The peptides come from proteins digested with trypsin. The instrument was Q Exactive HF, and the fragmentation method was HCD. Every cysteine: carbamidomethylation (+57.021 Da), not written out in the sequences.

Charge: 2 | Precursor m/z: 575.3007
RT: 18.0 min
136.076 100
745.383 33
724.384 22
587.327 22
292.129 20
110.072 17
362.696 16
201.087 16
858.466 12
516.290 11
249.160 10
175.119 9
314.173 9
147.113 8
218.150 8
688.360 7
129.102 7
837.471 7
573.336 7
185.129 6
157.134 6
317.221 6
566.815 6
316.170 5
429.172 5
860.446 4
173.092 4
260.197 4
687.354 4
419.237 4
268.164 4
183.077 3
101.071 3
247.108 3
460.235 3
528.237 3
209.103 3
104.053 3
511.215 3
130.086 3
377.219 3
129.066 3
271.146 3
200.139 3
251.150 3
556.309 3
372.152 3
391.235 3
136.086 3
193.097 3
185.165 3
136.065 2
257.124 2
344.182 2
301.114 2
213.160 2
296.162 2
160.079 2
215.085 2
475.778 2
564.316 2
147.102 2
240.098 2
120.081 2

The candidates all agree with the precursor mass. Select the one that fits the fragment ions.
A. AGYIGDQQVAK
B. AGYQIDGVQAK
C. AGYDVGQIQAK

AGYIGDQQVAK (A). Per candidate, the matched b and y ions number 9 for A, 5 for B and 5 for C.

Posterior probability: 0.99
Identified fragments: 101.071 a2, 129.066 b2, 129.102 y1-H2O, 130.086 y1-NH3, 136.076 imm(Y), 147.113 y1, 200.139 y2-H2O, 218.150 y2, 257.124 internal QQ, 292.129 b3, 301.114 internal GDQ, 317.221 y3, 372.152 internal DQQ, 429.172 internal GDQQ, 556.309 y5-NH3, 573.336 y5, 688.360 y6, 745.383 y7, 858.466 y8